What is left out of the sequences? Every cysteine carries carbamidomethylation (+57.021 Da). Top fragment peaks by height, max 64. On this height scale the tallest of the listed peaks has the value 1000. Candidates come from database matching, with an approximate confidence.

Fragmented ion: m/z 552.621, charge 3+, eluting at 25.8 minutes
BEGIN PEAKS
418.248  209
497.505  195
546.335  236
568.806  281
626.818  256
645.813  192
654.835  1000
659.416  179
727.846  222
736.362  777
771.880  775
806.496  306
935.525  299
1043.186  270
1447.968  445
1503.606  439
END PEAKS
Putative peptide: LAYGDNSEFIKDKR
Probability correct: 99%
Elemental formula: C73H114N20O24; Monoisotopic mass: 1654.8315 Da; Backbone bonds with an ion: 9 of 13; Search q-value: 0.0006; Neutral mass: 1654.841 Da; Residues the ladder does not order: G4-D5, N6-S7, D12-R14
Matched peaks:
418.248  y(3) +DKR
546.335  y(4) +K
659.416  y(5) +I
806.496  y(6) +F
935.525  y(7) +E
568.806  y(9)²⁺ +NS
654.835  y(11)²⁺ +GD
736.362  y(12)²⁺ +Y
771.880  y(13)²⁺ +A
645.813  y(11)-H2O²⁺
727.846  y(12)-NH3²⁺

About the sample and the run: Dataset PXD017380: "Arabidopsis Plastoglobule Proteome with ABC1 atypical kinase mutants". The sample comes from Arabidopsis thaliana. Experimental condition: strain: Col-0; time: 2.5 weeks growth; medium: soil, 16 hour photoperiod. The digesting enzyme was trypsin. Acquisition was done on Q Exactive.